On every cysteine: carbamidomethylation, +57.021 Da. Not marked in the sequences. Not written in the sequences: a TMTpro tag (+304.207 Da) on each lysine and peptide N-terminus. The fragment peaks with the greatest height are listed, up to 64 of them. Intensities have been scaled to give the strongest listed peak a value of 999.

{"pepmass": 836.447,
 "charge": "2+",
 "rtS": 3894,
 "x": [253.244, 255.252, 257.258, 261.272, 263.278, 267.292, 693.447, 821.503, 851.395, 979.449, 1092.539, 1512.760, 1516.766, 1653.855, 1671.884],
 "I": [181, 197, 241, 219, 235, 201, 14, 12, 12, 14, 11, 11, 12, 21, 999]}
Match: EQCEQLEK
Reliability: high
PTMs: only the fixed ones | Intensity explained: 45% | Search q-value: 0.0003 | Residues whose order the peaks leave open: E1-E4, E7-K8
Labelled peaks: 1671.884 -> precursor | 979.449 -> b5 | 693.447 -> y3 | 821.503 -> y4 | 851.395 -> b4 | 1092.539 -> b6

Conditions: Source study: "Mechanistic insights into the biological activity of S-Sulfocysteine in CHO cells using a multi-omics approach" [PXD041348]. The biological source of the sample is Cricetulus griseus. Experimental condition: run type: fraction series; strain: CHO-K1 GS; material: cells; extract: tryptic peptides, high pH reversed-phase fraction; fraction: fraction 1. The sample was digested using trypsin. These spectra were measured on timsTOF Pro.